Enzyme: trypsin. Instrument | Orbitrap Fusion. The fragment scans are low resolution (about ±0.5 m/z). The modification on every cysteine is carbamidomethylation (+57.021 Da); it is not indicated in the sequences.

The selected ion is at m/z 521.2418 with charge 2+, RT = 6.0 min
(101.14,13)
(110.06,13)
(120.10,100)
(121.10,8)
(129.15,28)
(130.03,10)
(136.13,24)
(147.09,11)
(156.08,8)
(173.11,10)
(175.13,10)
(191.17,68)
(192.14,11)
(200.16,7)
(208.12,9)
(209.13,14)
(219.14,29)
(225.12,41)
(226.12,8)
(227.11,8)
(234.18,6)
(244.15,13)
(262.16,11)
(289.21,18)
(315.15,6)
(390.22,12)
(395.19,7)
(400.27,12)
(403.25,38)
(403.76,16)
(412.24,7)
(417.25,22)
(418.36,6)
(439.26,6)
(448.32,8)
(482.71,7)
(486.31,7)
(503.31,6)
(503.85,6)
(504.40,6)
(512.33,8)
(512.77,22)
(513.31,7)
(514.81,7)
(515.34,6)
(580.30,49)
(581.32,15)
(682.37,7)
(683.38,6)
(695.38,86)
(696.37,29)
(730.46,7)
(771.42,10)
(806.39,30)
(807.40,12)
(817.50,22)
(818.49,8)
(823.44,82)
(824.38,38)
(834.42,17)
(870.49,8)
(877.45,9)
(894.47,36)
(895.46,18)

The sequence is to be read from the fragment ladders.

Charge 2+ and m/z 521.2418 put the neutral mass of the precursor at 1040.469 Da.

y-ion series, C-terminus onward, starting at 19.018 (water plus a proton):
y1 175.13: +156.11 = R
y2 289.21: +114.08 = N
y3 417.25: +128.04 = K/Q
y4 580.30: +163.05 = Y
y5 695.38: +115.08 = D
y6 823.44: +128.06 = K/Q
y7 894.47: +71.03 = A
Last y ion to MH+: 147.01 = F

FAQDYQNR is the matched peptide, and its calculated mass is 1040.468 Da. The steps do not tell K from Q, so the letters chosen there are not shown by the ladders.

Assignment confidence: very strong
Fragment ions: 175.13: y1, 289.21: y2, 417.25: y3, 580.30: y4, 695.38: y5, 823.44: y6, 412.24: y6^2+, 894.47: y7, 219.14: b2, 400.27: y3-NH3, 806.39: y6-NH3, 877.45: y7-NH3, 191.17: a2, 512.33: prec-H2O^2+, 136.13: immonium Y, 418.36: y3 isotope, 581.32: y4 isotope, 696.37: y5 isotope, 807.40: y6-NH3 isotope, 824.38: y6 isotope, 895.46: y7 isotope